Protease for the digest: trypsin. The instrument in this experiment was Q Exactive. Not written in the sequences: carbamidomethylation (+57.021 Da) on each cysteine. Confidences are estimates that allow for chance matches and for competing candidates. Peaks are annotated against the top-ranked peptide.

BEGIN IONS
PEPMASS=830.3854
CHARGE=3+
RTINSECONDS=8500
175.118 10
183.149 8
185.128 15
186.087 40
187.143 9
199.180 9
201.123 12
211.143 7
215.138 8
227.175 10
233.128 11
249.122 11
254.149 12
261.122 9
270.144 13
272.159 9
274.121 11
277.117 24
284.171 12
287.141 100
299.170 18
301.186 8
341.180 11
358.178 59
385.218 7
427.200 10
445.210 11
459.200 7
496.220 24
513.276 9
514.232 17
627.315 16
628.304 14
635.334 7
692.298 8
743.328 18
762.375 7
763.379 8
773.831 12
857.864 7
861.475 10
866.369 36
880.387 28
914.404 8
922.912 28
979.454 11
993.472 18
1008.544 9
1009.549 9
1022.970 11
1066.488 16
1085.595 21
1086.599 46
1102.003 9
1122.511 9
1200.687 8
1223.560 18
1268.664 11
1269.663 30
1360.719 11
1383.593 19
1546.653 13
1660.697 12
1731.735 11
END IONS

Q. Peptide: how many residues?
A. Number of residues: 21.

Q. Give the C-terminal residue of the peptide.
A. Lysine (K)

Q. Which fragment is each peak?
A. 284.171 is y_2 +HK, 385.218 is y_3 +T, 513.276 is y_4 +Q, 628.304 is y_5 +D, 743.328 is y_6 +D, 880.387 is y_7 +H, 993.472 is y_8 +L, 1122.511 is y_9 +E, 1223.560 is y_10 +T, 1383.593 is y_11 +C, 692.298 is y_11++, 1546.653 is y_12 +Y, 773.831 is y_12++, 1660.697 is y_13 +N, 1731.735 is y_14 +A, 866.369 is y_14++, 922.912 is y_15++ +L, 979.454 is y_16++ +L, 1022.970 is y_17++ +S, 1066.488 is y_18++ +S, 1102.003 is y_19++ +A, 287.141 is b_2 +[Acetyl]-ML, 358.178 is b_3 +A, 445.210 is b_4 +S, 857.864 is y_14-NH3++, 914.404 is y_15-NH3++, 427.200 is b_4-H2O, 514.232 is b_5-H2O, 627.315 is b_6-H2O, 185.128 is internal-LA, 186.087 is internal-AN, 199.180 is internal-LL-CO, 201.123 is internal-SL, 227.175 is internal-LL, 254.149 is internal-LAS-H2O, 272.159 is internal-LAS, 299.170 is internal-LAN

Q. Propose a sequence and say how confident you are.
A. [Acetyl]-MLASSLLANYCTELHDDQTHK
Confidence: 0.99

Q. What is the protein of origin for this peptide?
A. Hexokinase-2 (hk2, A0A671Y8X4), residues 1 to 21.

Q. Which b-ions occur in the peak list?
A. b2, b3 and b4.